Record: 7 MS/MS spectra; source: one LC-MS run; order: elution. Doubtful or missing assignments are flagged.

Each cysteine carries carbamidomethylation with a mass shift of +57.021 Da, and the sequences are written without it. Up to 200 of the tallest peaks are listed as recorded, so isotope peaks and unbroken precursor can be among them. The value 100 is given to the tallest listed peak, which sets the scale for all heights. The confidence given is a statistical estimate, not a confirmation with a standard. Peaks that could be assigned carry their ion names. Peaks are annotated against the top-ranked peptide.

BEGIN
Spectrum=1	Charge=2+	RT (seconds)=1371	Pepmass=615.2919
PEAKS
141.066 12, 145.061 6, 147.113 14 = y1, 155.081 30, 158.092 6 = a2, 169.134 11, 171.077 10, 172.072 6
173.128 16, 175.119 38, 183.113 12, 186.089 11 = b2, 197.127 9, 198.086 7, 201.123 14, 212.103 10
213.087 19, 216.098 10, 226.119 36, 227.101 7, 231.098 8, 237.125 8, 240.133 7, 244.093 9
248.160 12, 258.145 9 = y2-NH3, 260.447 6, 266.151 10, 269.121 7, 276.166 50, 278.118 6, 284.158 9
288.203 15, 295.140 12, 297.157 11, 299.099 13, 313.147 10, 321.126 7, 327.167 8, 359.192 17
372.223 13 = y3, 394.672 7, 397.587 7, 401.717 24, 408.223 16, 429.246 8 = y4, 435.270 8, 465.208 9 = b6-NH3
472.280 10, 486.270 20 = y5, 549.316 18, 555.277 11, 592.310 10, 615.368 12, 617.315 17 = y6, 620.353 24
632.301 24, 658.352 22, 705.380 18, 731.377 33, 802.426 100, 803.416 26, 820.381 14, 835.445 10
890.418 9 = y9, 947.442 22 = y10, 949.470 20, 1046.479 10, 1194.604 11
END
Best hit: ANPGAAMMGGPQK (probable)
Elemental formula: C50H84N16O16S2
Precursor mass error: -0.0 ppm
Explained intensity: 13%
Measured neutral mass: 1228.569 Da

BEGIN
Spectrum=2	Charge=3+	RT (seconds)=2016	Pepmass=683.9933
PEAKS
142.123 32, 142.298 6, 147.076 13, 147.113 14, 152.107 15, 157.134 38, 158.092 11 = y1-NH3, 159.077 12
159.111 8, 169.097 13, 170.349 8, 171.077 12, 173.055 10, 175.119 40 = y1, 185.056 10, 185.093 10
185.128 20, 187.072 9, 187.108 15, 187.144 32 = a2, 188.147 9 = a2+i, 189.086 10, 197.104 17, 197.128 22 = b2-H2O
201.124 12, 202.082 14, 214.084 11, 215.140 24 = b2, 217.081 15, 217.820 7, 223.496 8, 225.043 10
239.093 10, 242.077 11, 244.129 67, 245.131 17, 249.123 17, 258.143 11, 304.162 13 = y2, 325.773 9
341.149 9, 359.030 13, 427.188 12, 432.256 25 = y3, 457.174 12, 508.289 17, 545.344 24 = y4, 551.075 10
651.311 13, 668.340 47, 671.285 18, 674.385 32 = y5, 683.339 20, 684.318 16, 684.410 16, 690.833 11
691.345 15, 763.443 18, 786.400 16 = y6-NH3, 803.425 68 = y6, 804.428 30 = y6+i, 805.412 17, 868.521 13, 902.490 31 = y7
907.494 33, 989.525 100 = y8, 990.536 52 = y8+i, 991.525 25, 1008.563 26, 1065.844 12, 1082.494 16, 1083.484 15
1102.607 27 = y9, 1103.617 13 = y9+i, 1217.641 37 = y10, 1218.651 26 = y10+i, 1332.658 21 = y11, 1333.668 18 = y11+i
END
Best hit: LTDGSNEDDLSVEELKER via the M+1 peak (secure)
Elemental formula: C83H137N23O37
Explained intensity: 43%
Measured neutral mass: 2048.958 Da (M+1 peak)

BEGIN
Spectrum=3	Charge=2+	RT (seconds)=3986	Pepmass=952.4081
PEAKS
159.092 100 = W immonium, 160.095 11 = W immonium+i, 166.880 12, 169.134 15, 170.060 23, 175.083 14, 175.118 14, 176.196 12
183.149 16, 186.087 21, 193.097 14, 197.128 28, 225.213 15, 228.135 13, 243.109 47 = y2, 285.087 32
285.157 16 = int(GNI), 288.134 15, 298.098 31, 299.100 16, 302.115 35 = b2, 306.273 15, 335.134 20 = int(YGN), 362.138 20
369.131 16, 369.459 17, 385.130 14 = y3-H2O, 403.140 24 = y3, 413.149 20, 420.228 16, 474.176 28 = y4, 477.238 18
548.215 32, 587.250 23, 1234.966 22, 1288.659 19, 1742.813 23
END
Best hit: WDAGYYGNIYNIACHS (probable)
Elemental formula: C86H114N22O26S
Precursor mass error: +1.1 ppm
Explained intensity: 36%
Measured neutral mass: 1902.802 Da

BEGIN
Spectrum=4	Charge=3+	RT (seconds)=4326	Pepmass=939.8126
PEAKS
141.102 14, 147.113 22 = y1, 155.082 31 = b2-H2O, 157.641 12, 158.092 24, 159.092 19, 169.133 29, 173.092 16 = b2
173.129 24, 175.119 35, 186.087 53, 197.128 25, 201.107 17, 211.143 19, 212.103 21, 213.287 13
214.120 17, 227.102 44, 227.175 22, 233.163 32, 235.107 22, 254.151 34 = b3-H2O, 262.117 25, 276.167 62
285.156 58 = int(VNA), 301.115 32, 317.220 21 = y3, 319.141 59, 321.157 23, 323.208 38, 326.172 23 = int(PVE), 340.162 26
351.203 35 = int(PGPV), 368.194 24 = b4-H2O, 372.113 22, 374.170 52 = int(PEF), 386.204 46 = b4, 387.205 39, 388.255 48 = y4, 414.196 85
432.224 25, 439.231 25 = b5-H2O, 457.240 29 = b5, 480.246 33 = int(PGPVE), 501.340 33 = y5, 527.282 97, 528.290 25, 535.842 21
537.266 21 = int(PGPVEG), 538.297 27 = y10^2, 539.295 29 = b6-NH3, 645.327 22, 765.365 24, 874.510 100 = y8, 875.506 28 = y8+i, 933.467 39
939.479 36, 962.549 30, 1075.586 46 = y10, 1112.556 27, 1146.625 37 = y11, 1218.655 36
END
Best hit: ATVNAVNPGPVEGPMYAANSPEFLAGIK via the M+3 peak (probable)
Elemental formula: C126H196N32O39S
Explained intensity: 40%
Measured neutral mass: 2816.416 Da (M+3 peak)

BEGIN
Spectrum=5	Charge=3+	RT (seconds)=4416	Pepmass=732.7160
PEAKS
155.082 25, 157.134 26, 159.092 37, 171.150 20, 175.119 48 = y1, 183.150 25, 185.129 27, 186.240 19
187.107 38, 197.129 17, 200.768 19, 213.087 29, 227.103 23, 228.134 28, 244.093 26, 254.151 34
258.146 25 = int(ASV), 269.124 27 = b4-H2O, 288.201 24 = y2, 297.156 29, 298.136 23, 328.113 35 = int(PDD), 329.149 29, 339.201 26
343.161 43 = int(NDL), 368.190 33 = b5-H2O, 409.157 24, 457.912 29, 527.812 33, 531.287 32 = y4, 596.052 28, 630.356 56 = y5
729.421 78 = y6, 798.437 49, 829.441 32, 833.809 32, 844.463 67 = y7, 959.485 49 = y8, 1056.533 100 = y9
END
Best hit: AGASVVVNDLVNPDDVVNEIR via the M+1 peak (probable)
Elemental formula: C93H155N27O34
Explained intensity: 46%
Measured neutral mass: 2195.126 Da (M+1 peak)

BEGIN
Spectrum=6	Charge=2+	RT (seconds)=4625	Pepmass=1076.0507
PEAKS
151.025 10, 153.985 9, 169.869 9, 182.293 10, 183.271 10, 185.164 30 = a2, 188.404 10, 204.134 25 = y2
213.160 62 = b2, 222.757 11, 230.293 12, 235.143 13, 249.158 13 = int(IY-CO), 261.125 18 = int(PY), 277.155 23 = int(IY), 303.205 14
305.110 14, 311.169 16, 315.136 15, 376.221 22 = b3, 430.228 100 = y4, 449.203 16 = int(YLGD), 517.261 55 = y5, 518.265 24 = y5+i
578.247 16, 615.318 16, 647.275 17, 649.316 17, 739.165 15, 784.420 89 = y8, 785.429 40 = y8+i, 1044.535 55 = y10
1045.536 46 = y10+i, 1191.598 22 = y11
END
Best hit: VIYLGDEVAFPYPAVSPEGK (probable)
Elemental formula: C102H151N21O30
Precursor mass error: -3.1 ppm
Explained intensity: 73%
Measured neutral mass: 2150.087 Da

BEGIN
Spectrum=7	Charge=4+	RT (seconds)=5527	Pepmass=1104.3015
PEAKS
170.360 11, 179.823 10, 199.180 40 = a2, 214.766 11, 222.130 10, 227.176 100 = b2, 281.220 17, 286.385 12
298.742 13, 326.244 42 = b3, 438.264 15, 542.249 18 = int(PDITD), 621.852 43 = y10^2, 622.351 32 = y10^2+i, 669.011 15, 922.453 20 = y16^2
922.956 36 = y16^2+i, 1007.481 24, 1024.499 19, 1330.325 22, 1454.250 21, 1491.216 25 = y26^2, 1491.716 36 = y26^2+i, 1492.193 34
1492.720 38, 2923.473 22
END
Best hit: LLVVPDITDLSHQPVQEFYATSDGEGGWDLRPESIVWSR via the M+2 peak (uncertain)
Measured neutral mass: 4413.177 Da (M+2 peak)

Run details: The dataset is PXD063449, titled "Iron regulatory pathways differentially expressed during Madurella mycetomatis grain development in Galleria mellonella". Organism of origin: Madurella mycetomatis. Experimental condition: strain: MM55; material: mycelia; treatment: iron limitation; time: 7 days; medium: iron-deplete yeast nitrogen base with glucose and glutamine, pH 6.5; extract: SDS lysate, FASP tryptic digest. enzyme=trypsin. Setup: Q Exactive, HCD.